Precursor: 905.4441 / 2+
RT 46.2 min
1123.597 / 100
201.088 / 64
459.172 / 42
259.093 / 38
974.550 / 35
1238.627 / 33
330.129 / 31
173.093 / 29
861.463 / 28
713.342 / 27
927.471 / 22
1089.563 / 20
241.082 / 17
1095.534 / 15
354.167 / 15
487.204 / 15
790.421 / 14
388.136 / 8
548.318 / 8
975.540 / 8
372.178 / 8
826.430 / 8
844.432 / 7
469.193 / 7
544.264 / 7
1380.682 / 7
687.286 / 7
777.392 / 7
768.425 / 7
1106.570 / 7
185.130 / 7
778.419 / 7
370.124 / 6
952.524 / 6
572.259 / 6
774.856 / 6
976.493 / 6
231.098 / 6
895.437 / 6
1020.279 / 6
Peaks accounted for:
* 713.342 = y6
* 826.430 = y7 +L
* 927.471 = y8 +T
* 1123.597 = y10 +PV
* 1238.627 = y11 +D
* 201.088 = b2 +AE
* 330.129 = b3 +E
* 459.172 = b4 +E
* 572.259 = b5 +L
* 687.286 = b6 +D
* 1106.570 = y10-17
* 173.093 = a2
* 544.264 = a5
* 185.130 = int AL
* 231.098 = int EE-28
* 241.082 = int EE-18
* 259.093 = int EE
* 354.167 = int EEL-18
* 370.124 = int EEE-18
* 372.178 = int EEL
* 388.136 = int EEE
* 487.204 = int EELD
* 548.318 = int PVTLH
Possible peptides:
1. AEEELDPVTLHNQALM (confidence 0.99)
Calculated mass: 1808.8615 Da; Share of listed intensity explained: 73%; Backbone bonds with an ion: 8 of 15; Observed mass: 1808.874 Da

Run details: Species of origin: Homo sapiens. The fragments were produced by HCD.